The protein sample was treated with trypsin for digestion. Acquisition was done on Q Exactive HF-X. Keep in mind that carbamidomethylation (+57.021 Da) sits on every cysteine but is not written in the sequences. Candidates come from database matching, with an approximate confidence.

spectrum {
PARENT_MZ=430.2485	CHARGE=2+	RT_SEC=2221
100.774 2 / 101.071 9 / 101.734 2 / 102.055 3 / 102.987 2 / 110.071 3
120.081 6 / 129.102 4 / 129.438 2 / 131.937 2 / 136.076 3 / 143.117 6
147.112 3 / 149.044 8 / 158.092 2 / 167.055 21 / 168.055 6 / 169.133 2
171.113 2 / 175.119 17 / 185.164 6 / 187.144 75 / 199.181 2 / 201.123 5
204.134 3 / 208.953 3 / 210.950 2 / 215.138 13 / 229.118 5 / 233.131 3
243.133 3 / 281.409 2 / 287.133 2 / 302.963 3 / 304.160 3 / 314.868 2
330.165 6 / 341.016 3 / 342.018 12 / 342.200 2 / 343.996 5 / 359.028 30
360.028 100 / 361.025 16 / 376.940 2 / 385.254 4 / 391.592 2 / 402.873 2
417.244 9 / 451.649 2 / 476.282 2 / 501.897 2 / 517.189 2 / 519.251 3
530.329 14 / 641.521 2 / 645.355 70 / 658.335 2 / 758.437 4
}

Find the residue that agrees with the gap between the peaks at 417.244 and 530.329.
With a residue mass of 113.084, leucine or isoleucine (L/I) matches the gap of 113.085.

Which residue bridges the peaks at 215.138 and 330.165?
The observed gap, 115.027, agrees with the residue mass of aspartate (D), 115.027.

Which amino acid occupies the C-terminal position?
The residue is arginine (R).

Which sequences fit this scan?
TLDILER
Match confidence: very strong

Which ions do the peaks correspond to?
187.144 [a2] | 645.355 [y5] | 175.119 [y1] | 530.329 [y4] | 215.138 [b2] | 417.244 [y3] | 330.165 [b3] | 201.123 [internal LD-CO] | 229.118 [internal LD] | 758.437 [y6] | 243.133 [internal LE] | 102.055 [E immonium] | 304.160 [y2] | 287.133 [y2-NH3] | 342.200 [internal LDI] | 158.092 [y1-NH3]

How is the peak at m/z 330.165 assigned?
That peak, m/z 330.165, is b3: the first 3 residues (TLD), charge 1+.

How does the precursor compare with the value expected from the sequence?
The m/z calculates to 430.2478, so the error is +1.6 ppm.

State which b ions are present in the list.
b2 and b3.